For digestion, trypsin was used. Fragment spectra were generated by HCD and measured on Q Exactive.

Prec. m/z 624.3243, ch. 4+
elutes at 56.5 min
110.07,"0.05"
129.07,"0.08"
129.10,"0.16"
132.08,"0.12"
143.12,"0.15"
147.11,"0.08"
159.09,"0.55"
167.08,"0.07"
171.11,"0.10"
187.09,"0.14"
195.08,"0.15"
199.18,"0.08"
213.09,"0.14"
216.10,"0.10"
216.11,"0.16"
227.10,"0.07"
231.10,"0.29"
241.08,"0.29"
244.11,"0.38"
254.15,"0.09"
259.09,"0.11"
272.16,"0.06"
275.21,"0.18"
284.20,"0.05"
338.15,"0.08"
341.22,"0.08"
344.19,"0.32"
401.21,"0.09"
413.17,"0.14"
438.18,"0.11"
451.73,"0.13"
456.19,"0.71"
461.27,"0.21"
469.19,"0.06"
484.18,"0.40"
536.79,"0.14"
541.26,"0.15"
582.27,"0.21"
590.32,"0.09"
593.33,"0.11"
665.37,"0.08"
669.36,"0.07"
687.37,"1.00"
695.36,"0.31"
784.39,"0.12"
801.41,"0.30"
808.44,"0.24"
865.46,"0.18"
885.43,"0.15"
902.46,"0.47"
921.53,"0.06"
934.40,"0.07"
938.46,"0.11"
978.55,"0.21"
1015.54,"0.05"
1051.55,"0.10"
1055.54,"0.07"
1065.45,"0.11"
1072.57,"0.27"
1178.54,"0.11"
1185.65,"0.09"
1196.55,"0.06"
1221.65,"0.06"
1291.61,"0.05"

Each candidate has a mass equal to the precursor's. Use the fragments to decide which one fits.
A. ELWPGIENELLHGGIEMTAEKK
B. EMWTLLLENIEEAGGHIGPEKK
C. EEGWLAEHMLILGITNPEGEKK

Option C. b and y ions with a match: 2 for A, 2 for B and 17 for C.

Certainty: confident, 99%
Ion assignments:
imm(H): 110.07
y1-H2O: 129.10
LG-CO internal: 143.12
y1: 147.11
imm(W): 159.09
LG internal: 171.11
TN internal: 216.10
GW-CO internal: 216.11
PE internal: 227.10
a2: 231.10
b2-H2O: 241.08
GW internal: 244.11
b2: 259.09
y2: 275.21
ILG internal: 284.20
AEH internal: 338.15
y6++: 344.19
y7++: 401.21
PEGE internal: 413.17
y8++: 451.73
y4: 461.27
AEHM internal: 469.19
b4-H2O: 484.18
y10++: 536.79
PEGEK internal: 541.26
y5: 590.32
y11++: 593.33
y6-H2O: 669.36
y6: 687.37
y7-NH3: 784.39
y7: 801.41
y8-NH3: 885.43
y8: 902.46
y9: 1015.54
y10-NH3: 1055.54
b9-H2O: 1065.45
y10: 1072.57
b10-H2O: 1178.54
y11: 1185.65
b10: 1196.55
b11-H2O: 1291.61